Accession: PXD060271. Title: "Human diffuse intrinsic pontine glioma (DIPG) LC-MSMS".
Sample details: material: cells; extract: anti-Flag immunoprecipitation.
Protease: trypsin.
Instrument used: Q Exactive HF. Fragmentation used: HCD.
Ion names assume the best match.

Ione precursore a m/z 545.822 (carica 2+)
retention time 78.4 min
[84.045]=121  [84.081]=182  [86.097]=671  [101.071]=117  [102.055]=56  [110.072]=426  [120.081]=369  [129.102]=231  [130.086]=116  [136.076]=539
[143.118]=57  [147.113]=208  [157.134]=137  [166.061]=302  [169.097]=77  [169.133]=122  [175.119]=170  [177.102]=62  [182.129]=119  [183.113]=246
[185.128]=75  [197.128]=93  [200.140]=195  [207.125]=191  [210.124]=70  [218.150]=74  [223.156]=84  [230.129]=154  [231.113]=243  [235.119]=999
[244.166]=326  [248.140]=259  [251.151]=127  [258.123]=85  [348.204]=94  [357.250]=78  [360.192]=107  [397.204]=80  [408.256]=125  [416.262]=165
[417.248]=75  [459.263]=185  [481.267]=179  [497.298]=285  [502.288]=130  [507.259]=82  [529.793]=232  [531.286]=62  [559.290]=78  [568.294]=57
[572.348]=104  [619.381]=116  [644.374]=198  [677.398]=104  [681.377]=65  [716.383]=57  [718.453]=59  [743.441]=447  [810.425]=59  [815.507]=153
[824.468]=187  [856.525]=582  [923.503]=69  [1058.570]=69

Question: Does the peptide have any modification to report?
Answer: No, none.

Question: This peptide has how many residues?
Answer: 9 residues.

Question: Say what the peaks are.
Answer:
ion	m/z
immonium L/I	86.10
immonium Y	136.08
immonium F	120.08
y2	244.17
a2	248.14
y1-H2O	129.10
y1	147.11
int. PVYV	459.26
immonium K-NH3	84.08
y7	815.51
y7++	408.26
immonium Q-NH3	84.05
a1	101.07
y1-NH3	130.09
y5	619.38
int. PVY	360.19
int. PVYVL	572.35
b2-H2O	258.12
int. FPVY	507.26
y3	357.25
y6	718.45
b6-H2O	716.38

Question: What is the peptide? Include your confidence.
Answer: QFPVYVLPK - 99%

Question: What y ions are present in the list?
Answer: y1, y2, y3, y5, y6 and y7.

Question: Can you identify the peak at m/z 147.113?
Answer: The peak at m/z 147.113 is y1: the last residue (K), charge 1+.

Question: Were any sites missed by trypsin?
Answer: Zero missed sites.